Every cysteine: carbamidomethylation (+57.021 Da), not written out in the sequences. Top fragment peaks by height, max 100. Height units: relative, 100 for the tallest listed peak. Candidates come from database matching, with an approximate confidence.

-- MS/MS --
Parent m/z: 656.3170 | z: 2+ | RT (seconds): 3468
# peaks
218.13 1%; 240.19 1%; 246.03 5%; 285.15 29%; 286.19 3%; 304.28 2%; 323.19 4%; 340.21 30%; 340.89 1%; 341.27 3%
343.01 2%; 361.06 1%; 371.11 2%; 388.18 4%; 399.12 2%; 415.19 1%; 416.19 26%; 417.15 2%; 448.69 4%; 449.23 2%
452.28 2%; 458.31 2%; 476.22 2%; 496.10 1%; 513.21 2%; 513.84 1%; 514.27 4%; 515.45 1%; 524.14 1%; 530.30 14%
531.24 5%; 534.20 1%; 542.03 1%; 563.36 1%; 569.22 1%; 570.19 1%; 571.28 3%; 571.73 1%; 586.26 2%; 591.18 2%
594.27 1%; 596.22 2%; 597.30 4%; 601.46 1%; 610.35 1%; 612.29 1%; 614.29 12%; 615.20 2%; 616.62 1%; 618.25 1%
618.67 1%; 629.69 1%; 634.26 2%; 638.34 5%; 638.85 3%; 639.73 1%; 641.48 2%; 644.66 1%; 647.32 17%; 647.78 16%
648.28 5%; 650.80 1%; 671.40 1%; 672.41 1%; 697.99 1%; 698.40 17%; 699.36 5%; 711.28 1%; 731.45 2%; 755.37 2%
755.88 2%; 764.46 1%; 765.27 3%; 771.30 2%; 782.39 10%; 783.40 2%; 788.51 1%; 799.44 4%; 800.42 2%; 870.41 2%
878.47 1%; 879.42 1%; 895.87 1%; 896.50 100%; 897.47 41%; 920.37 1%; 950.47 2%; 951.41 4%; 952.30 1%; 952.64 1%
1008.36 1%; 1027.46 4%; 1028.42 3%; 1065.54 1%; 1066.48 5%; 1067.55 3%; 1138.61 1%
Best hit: GLNMPTPAPEER, 99%
Chemical formula: C55H90N16O19S
Taxon: Prymnesium parvum
Measured neutral mass: 1310.619 Da
Peak annotations: b3 (285.15), y2 (304.28), a4 (388.18), b4 (416.19), b4 isotope (417.15), y8++ (448.69), y9++ (514.27), y4 (530.30), y4 isotope (531.24), y10++ (571.28), b6-H2O (596.22), b6-NH3 (597.30), b6 (614.29), b6 isotope (615.20), p-H2O++ (647.32), y6 (698.40), y6 isotope (699.36), b8-NH3 (765.27), b8 (782.39), b8 isotope (783.40), y7 (799.44), y7 isotope (800.42), y8 (896.50), y8 isotope (897.47), y9 (1027.46), y9 isotope (1028.42)

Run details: The sample was sourced from Prymnesium parvum. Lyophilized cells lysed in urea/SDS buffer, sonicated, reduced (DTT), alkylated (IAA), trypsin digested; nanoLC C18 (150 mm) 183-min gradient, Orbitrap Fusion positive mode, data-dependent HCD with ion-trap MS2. Sample details: strain: 12B1; material: lyophilized cell pellet; extract: tryptic peptides (urea/SDS lysate). The proteins underwent trypsin digestion. Note that the data were acquired on Orbitrap Fusion with CID fragmentation. Low-resolution MS/MS; allow 0.5 m/z on fragment masses.